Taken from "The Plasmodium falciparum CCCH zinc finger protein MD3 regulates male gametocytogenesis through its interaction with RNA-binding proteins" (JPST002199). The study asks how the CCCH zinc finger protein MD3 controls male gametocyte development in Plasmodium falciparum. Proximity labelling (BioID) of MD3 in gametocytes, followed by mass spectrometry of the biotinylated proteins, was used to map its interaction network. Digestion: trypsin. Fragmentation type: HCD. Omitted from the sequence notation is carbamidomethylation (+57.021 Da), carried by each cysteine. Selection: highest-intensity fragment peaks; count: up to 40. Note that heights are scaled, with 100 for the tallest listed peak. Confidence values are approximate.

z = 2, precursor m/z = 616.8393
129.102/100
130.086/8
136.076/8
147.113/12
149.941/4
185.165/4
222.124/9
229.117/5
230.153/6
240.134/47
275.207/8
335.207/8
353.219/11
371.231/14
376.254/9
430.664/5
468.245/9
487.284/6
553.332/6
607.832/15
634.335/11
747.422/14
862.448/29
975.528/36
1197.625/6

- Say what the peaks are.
  * 129.102 = y1-H2O
* 130.086 = y1-NH3
* 147.113 = y1
* 229.117 = internal LD
* 230.153 = a2
* 240.134 = b2-H2O
* 275.207 = y2
* 353.219 = b3-H2O
* 371.231 = b3
* 376.254 = y3
* 468.245 = b4-H2O
* 487.284 = y4-H2O
* 607.832 = p-H2O^2
* 634.335 = y5
* 747.422 = y6
* 862.448 = y7
* 975.528 = y8

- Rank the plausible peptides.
  EKLDIEETKK
ID confidence: 99%
Competing matches: nothing close